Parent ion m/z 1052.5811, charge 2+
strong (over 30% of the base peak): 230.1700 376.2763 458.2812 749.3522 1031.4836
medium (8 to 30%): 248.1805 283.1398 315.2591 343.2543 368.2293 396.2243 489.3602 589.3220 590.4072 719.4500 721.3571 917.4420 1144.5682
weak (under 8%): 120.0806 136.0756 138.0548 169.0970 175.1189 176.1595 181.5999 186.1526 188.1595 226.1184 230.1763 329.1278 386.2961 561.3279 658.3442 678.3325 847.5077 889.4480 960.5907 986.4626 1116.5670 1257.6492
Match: (tmt)-IDMC(cam)PANILQETLK(tmt)
Est. probability: 0.99
Not ruled out: nothing close
Modifications: a TMT 6/10/11-plex tag on the N-terminus, carbamidomethylation on C4 and a TMT 6/10/11-plex tag on K14
Theoretical neutral mass: 2103.1474 Da
Intensity explained: 83%
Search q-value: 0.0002
Source protein: GTP-binding protein 1 (Gtpbp1, D2XV59)
Precursor neutral mass: 2103.148 Da
Stretches of unproven order: P5-A6
Labelled peaks:
  169.0970 PA internal
  230.1700 cleaved tag
  283.1398 PAN internal
  315.2591 a1
  329.1278 C(cam)PA internal
  343.2543 b1
  376.2763 y1
  396.2243 PANI internal
  458.2812 b2
  489.3602 y2
  561.3279 a3
  589.3220 b3
  590.4072 y3
  719.4500 y4
  721.3571 a4
  749.3522 b4
  847.5077 y5
  889.4480 a6
  917.4420 b6
  960.5907 y6
  1031.4836 b7
  1116.5670 a8
  1144.5682 b8
  1257.6492 b9

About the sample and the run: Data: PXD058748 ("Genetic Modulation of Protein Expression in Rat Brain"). Taxon: Rattus norvegicus. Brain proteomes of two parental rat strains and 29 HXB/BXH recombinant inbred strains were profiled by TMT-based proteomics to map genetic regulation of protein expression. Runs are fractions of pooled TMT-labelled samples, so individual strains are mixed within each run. Recorded for this sample: material: whole brain. The enzyme used for digestion was trypsin. Acquisition: HCD on Orbitrap Fusion.